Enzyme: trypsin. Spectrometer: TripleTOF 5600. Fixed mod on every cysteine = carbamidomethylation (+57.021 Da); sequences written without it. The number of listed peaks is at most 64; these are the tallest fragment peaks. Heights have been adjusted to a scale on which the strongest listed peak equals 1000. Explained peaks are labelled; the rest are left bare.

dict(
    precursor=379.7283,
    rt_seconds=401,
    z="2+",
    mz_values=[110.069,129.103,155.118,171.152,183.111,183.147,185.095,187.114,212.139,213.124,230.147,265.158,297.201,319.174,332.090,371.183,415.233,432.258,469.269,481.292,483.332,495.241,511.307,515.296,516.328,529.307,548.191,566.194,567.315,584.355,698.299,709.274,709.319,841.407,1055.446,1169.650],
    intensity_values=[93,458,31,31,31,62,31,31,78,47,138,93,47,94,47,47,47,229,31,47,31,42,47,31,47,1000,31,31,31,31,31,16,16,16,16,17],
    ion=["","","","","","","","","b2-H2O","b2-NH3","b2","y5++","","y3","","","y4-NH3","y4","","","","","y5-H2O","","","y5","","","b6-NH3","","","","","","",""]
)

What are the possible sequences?
TKPLGSR
ID confidence: probable